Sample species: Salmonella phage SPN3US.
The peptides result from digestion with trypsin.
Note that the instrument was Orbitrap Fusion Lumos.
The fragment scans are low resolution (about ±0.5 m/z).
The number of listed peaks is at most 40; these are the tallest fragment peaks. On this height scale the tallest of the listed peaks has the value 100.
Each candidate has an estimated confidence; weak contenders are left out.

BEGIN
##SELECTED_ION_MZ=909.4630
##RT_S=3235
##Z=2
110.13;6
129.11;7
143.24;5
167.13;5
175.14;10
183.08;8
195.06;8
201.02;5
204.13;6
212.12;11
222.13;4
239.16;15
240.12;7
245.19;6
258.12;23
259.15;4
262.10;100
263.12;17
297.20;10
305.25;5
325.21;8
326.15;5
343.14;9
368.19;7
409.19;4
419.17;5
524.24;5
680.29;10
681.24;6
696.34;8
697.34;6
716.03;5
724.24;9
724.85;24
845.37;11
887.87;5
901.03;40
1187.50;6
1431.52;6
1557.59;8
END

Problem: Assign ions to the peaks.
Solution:
* 175.14 = y_1
* 262.10 = y_2
* 524.24 = y_4
* 680.29 = y_5
* 724.85 = y_13^2
* 845.37 = y_16^2
* 201.02 = b_2
* 258.12 = b_3
* 245.19 = y_2-NH3
* 183.08 = b_2-H2O
* 343.14 = a_4

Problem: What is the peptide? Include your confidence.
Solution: EAGIPAQALTADRFDSR
Conf.: 0.99

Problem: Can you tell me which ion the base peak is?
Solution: The identity of the m/z 262.10 peak is y_2: the last 2 residues (SR), charge 1+.

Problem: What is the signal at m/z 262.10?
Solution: mz=262.10; ion=y_2; description=the last 2 residues (SR), charge 1+

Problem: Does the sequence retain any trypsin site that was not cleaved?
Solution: Yes; the enzyme missed 1, after R13.